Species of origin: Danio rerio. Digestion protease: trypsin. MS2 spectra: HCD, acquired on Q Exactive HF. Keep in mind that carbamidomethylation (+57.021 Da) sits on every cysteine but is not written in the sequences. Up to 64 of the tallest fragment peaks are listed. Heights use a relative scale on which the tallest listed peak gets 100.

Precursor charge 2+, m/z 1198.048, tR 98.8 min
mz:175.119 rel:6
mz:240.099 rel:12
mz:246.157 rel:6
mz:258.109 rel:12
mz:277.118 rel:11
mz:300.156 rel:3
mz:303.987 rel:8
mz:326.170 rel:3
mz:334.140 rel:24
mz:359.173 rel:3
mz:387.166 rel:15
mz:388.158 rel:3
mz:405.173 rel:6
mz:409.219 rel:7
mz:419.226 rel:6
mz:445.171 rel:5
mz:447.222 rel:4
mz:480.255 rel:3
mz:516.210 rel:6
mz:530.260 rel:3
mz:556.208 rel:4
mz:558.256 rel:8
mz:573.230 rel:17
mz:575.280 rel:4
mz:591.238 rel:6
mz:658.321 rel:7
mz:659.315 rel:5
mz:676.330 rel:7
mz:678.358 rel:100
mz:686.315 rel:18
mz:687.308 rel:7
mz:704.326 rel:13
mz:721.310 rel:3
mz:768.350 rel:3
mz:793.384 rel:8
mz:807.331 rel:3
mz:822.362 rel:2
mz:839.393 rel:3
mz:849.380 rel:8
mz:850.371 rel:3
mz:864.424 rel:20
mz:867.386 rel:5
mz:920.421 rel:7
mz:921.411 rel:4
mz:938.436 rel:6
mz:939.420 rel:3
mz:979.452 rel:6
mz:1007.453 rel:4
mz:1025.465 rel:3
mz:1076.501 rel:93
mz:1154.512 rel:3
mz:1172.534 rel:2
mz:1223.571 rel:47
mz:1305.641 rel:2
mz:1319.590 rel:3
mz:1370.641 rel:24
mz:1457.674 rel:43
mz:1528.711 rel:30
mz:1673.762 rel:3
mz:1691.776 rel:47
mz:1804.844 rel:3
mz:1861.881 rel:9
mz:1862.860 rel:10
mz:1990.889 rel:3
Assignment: EQFEGIYASFFPDADPTAYAR (prob. 0.99)
Chemical formula: C111H151N25O35; Calculated mass: 2394.0804 Da; Matched intensity: 88%; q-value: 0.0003; Measured neutral mass: 2394.081 Da; Residues whose order the peaks leave open: E1-Q2, P16-T17
Peak assignments:
mz,ion
175.119,y1
240.099,b2-H2O
246.157,y2
258.109,b2
277.118,FE internal
300.156,EGI internal
334.140,FEG internal
387.166,b3-H2O
405.173,b3
409.219,y3
447.222,FEGI internal
480.255,y4
516.210,b4-H2O
573.230,b5-H2O
591.238,b5
676.330,a6
678.358,y6
686.315,b6-H2O
687.308,b6-NH3
704.326,b6
793.384,y7
839.393,a7
849.380,b7-H2O
850.371,b7-NH3
864.424,y8
867.386,b7
920.421,b8-H2O
921.411,b8-NH3
938.436,b8
979.452,y9
1007.453,b9-H2O
1025.465,b9
1076.501,y10
1154.512,b10-H2O
1172.534,b10
1223.571,y11
1319.590,b11
1370.641,y12
1457.674,y13
1528.711,y14
1673.762,y15-H2O
1691.776,y15
1804.844,y16
1861.881,y17